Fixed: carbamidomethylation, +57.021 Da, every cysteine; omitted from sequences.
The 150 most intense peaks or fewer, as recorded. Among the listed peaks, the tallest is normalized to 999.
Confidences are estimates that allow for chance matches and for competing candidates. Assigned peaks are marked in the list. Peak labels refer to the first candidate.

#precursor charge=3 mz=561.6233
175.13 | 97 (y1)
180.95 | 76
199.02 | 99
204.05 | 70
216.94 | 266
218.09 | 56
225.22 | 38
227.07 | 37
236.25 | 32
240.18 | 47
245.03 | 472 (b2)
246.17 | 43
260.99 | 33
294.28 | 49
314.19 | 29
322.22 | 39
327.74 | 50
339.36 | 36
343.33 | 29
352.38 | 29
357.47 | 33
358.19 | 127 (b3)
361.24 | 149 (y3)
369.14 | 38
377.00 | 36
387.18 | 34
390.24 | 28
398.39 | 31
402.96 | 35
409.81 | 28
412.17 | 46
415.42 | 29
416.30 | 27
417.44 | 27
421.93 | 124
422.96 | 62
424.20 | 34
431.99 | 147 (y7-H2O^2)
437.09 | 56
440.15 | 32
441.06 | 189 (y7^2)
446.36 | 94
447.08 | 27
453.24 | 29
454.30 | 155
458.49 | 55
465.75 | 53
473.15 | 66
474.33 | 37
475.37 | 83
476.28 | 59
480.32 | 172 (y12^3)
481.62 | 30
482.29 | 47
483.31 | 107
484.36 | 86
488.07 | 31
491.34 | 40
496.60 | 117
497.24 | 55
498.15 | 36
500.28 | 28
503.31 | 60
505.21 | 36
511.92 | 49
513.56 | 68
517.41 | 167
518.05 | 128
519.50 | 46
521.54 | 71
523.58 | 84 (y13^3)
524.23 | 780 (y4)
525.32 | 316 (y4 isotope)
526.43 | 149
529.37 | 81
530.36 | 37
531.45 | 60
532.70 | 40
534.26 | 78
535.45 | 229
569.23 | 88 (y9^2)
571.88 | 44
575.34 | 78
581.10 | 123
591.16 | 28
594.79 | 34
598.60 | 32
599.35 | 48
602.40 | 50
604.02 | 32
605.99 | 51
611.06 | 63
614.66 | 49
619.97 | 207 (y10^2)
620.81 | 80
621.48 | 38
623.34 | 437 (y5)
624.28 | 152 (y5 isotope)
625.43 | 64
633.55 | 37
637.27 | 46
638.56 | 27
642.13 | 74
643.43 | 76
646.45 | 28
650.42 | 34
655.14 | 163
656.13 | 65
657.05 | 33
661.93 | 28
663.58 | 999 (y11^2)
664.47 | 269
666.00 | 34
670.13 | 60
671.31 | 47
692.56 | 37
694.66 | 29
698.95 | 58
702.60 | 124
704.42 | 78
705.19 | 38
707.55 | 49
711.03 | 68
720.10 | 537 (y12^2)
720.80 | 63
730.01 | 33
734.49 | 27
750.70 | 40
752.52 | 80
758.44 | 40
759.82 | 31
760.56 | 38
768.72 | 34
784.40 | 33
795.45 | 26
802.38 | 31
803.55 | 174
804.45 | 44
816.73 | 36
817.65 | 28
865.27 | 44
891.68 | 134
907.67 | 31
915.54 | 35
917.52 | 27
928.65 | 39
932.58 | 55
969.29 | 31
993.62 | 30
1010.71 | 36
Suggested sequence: DEISTKEEKVYSVR (confidence 99%)
Modified residues: none
Molecular formula: C72H119N19O27
Theoretical neutral mass: 1681.8523 Da
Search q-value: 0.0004
Precursor neutral mass: 1681.848 Da
Order not fixed by the main ion series: K6-E7, E8-K9, S12-V13

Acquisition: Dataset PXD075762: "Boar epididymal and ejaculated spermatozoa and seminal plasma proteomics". Sample organism: Sus scrofa domesticus. The study characterises the proteomes of boar epididymal spermatozoa, ejaculated spermatozoa and seminal plasma to identify seminal plasma proteins bound to ejaculated sperm. Pooled samples from several boars were separated by SDS-PAGE into 20 gel bands each, and each band was analysed by nanoLC-MS/MS, in technical triplicate for the sperm samples. Recorded for this sample: strain: Pietrain; material: epididymal spermatozoa; health: mature fertile; fraction: gel band 16; extract: SDS extraction, SDS-PAGE in-gel tryptic digest. Enzyme used for proteolysis: trypsin. The fragmentation method was CID, and the measurements were made on LTQ Orbitrap Velos. Fragment m/z values are accurate only to about 0.5.